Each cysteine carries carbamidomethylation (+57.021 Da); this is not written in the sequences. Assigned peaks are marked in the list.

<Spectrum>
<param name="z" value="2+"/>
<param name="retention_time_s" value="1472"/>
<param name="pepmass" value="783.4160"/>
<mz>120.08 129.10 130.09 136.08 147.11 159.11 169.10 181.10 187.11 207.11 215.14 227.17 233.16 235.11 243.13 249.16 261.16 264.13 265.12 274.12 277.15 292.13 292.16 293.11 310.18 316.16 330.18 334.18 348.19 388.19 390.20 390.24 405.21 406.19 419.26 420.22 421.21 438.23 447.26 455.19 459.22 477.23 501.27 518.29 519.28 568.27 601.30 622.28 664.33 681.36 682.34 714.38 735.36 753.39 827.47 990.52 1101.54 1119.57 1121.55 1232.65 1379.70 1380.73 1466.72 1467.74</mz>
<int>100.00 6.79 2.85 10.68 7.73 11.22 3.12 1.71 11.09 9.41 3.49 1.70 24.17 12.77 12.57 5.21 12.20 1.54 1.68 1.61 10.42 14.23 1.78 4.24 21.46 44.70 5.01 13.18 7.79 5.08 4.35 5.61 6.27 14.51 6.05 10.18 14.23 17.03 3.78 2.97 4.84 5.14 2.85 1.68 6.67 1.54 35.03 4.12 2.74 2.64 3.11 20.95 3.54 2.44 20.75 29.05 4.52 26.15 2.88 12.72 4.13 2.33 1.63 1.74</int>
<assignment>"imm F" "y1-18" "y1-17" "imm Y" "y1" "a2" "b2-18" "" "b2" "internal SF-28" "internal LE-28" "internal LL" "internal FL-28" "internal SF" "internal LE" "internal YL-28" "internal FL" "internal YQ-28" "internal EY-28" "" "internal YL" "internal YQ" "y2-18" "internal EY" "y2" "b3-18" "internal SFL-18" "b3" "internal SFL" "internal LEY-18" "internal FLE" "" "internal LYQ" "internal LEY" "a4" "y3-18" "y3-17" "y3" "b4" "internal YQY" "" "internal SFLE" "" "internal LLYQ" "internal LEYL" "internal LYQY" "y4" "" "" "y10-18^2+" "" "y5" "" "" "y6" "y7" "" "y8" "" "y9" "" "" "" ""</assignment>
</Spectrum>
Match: VSFLEYLLYQYK (99%)
Formula: C78H112N14O20
Monoisotopic mass: 1564.8177 Da
Mass error: -0.2 ppm
Backbone bonds with an ion: 10 of 11
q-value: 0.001
Source protein: Calcium-regulated actin-bundling protein (abpB, P24005)
Location: 151-162

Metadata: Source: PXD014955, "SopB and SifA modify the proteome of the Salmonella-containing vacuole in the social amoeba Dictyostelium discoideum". Species in the dataset: Dictyostelium discoideum and Salmonella enterica subsp. enterica serovar Typhimurium str. 14028S. The sample: fraction: gel slice 7. The digestion used trypsin. Instrument: Q Exactive; fragmentation: HCD.